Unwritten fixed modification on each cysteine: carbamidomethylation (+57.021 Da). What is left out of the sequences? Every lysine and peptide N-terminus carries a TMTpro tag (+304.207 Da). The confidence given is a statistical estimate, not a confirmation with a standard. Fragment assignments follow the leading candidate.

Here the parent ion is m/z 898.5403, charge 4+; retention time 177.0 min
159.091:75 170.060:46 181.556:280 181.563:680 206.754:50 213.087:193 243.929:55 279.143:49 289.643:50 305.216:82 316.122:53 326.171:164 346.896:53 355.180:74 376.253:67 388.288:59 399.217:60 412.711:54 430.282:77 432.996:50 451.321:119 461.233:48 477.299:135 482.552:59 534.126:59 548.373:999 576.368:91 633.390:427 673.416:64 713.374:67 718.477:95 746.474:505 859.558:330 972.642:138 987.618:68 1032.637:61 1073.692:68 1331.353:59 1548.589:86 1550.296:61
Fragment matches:
m/z 451.321: y1
m/z 548.373: y2
m/z 376.253: b1
m/z 477.299: b2
m/z 576.368: b3
m/z 633.390: b4
m/z 746.474: b5
m/z 859.558: b6
m/z 972.642: b7
m/z 1073.692: b8
m/z 1032.637: b15++
m/z 718.477: a5
m/z 213.087: int(PD)
m/z 326.171: int(PDL)
m/z 159.091: immonium W
m/z 305.216: whole tag
First choice: ATVGILITTIASKGELQNWPDLLPK
Assignment confidence: 90%
Other candidates: -
Precursor error: +1.4 ppm; Share of listed intensity explained: 61%; Backbone bonds with an ion: 11 of 24; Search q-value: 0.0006; Protein match: Transportin-1 (TNPO1, Q92973); Residues the ladder does not order: T9-E15, L16-L23

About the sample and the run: The sample analysed here came from Homo sapiens. Sample conditions: strain: HEK293T; material: cell lysate; extract: DBIA-labelled cysteine peptides, streptavidin enrichment. The proteins were cleaved with trypsin. MS2 spectra: HCD, acquired on Orbitrap Eclipse.